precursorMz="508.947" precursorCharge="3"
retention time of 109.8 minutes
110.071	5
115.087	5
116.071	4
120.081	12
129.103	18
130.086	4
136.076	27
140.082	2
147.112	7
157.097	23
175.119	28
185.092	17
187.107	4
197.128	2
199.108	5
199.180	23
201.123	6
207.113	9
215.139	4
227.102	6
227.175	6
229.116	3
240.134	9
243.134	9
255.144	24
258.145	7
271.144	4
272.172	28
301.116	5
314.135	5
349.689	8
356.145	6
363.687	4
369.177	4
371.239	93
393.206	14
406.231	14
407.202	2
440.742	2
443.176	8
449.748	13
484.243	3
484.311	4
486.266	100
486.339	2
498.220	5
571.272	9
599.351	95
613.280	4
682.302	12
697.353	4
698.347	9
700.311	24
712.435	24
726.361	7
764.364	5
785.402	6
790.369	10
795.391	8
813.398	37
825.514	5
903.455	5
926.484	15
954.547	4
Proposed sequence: SPEEKEIIIDVPR (confidence 0.99)
Mods: none | Molecular formula: C67H113N17O23 | Intensity explained: 76% | Cleavages seen: 11 of 12 | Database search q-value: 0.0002 | Order taken from the database: S1-P2
Peak labels: 157.097 -> a2; 175.119 -> y1; 185.092 -> b2; 197.128 -> internal-VP; 199.108 -> internal-PE-CO; 199.180 -> internal-II-CO; 201.123 -> internal-ID-CO; 215.139 -> internal-EI-CO; 227.102 -> internal-PE; 227.175 -> internal-II; 229.116 -> internal-ID; 240.134 -> internal-EK-H2O; 243.134 -> internal-EI; 255.144 -> y2-NH3; 258.145 -> internal-EK; 272.172 -> y2; 314.135 -> b3; 356.145 -> internal-PEE; 371.239 -> y3; 407.202 -> b7^2; 443.176 -> b4; 484.243 -> internal-PEEK; 484.311 -> internal-KEII; 486.266 -> y4; 571.272 -> b5; 599.351 -> y5; 613.280 -> internal-PEEKE; 682.302 -> b6-H2O; 700.311 -> b6; 712.435 -> y6; 726.361 -> internal-PEEKEI; 785.402 -> a7; 795.391 -> b7-H2O; 813.398 -> b7; 825.514 -> y7; 926.484 -> b8

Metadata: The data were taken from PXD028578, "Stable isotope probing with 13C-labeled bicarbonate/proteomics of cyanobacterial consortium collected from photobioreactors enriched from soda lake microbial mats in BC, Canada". Origin (species): Phormidium sp. OSCR. Conditions of this sample: material: cell pellet; treatment: 13C-bicarbonate (2% 13C); setting: stirred photobioreactor, 16:8 h light:dark. Digest: trypsin. Which instrument and fragmentation? Q Exactive and HCD.